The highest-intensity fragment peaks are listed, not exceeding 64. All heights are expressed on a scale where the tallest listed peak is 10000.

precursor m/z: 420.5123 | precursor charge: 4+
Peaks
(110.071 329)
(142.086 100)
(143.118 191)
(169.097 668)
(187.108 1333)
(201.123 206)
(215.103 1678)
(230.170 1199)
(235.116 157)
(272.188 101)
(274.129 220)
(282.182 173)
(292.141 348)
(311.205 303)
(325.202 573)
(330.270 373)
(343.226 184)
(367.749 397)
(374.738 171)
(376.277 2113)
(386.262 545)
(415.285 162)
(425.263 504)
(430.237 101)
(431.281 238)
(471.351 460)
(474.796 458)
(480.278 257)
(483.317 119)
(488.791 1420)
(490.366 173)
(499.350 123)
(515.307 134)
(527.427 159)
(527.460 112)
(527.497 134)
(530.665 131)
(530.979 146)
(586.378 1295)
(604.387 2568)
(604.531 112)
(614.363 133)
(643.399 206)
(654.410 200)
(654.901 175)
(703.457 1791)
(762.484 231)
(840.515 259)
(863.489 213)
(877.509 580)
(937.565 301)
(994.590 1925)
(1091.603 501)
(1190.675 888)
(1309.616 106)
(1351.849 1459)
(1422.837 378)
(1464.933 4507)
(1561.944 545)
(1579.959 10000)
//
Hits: {"VDLK[TMT6plex]GPHVDLK[TMT6plex]": "confident, 99%"}
Mods: a TMT 6/10/11-plex tag on K4 and a TMT 6/10/11-plex tag on K11
Bonds covered: 10 of 10
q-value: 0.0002
Taxon: Mus musculus
Peak identities: {"110.07": "immonium H", "187.11": "a(2)", "215.10": "b(2)", "230.17": "cleaved tag", "292.14": "internal-GPH", "343.23": "b(4)^2", "376.28": "y(1)", "415.29": "internal-K[TMT6plex]G", "471.35": "y(2)-18", "480.28": "b(7)-17^2", "488.79": "b(7)^2", "586.38": "y(3)-18", "604.39": "y(3)", "643.40": "internal-DLK[TMT6plex]G", "703.46": "y(4)", "840.52": "y(5)", "937.57": "y(6)", "994.59": "y(7)", "1190.68": "b(9)", "1351.85": "y(8)", "1464.93": "y(9)", "1561.94": "y(10)-18", "1579.96": "y(10)"}

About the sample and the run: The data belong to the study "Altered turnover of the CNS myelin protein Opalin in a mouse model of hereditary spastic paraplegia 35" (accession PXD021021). The material is from Mus musculus. Proteolysis: trypsin. Which instrument? LTQ Orbitrap Velos. The peak lists were processed by MaxQuant, which moves fragments of known charge to their 1+ m/z.